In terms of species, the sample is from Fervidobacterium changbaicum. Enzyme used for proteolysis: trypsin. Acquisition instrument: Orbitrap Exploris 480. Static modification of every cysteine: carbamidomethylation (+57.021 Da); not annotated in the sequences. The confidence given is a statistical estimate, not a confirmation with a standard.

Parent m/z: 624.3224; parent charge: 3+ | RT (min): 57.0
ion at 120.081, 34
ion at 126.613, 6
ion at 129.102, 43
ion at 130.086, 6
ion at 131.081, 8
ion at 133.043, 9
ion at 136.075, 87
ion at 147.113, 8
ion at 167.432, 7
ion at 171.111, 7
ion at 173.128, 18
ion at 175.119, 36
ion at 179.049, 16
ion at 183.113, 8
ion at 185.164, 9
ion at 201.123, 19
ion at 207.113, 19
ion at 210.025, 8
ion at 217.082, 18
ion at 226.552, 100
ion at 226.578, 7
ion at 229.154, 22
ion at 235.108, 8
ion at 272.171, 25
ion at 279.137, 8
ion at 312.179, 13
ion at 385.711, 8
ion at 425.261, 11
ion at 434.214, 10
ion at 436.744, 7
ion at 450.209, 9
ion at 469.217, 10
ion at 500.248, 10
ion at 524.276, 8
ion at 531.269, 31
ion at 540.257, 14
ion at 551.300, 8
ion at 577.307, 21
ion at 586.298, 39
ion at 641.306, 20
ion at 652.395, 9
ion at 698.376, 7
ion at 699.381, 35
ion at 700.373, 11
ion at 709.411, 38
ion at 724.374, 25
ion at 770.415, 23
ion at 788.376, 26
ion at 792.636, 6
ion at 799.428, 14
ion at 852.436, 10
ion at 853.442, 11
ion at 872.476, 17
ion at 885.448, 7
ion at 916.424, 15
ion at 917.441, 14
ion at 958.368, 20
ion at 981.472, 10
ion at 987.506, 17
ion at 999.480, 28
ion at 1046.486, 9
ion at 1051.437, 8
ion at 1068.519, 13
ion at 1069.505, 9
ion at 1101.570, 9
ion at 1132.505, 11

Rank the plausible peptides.
1. RLNSDLANDYGNLLHR: 99%

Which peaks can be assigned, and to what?
136.08 -> immonium Y; 175.12 -> y1; 312.18 -> y2; 385.71 -> b7 2+; 425.26 -> y3; 434.21 -> b8-NH3 2+; 436.74 -> y7 2+; 500.25 -> b9 2+; 586.30 -> b5; 652.40 -> y5; 699.38 -> b6; 709.41 -> y6; 770.42 -> b7; 872.48 -> y7; 981.47 -> b9-H2O; 987.51 -> y8; 999.48 -> b9

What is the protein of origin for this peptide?
Methionine--tRNA ligase (metG, A0ABX5QQR1), residues 346 to 361.

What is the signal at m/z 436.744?
The annotation at m/z 436.744 is y7 2+, which stands for the last 7 residues (YGNLLHR), charge 2+.